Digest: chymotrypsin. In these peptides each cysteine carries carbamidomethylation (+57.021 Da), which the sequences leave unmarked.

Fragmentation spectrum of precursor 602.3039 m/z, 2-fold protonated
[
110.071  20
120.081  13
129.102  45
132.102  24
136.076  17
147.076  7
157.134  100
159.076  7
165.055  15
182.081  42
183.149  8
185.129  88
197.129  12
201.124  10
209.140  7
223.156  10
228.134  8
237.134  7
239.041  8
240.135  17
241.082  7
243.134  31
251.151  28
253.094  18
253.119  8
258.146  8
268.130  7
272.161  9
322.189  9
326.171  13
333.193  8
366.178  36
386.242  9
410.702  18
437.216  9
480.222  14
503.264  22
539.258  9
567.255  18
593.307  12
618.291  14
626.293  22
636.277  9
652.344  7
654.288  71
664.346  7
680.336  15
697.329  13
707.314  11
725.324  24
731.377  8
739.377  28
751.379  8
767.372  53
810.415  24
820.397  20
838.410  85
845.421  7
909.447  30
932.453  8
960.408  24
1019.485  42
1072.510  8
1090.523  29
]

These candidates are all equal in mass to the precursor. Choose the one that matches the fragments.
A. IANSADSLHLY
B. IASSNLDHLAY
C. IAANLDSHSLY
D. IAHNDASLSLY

Candidate B.

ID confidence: confident
Matched peaks: 110.071 imm(H), 136.076 imm(Y), 157.134 a_2, 159.076 internal AS, 182.081 y_1, 185.129 b_2, 223.156 internal HL-CO, 228.134 internal NL, 251.151 internal HL, 253.094 internal DH, 253.119 y_2, 272.161 b_3, 322.189 internal HLA, 366.178 internal LDH, 410.702 b_8-H2O²⁺, 437.216 internal DHLA, 480.222 internal NLDH, 503.264 y_4, 593.307 precursor-H2O²⁺, 618.291 y_5, 731.377 y_6, 810.415 a_8, 820.397 b_8-H2O, 838.410 b_8, 845.421 y_7, 932.453 y_8, 1019.485 y_9, 1072.510 y_10-H2O, 1090.523 y_10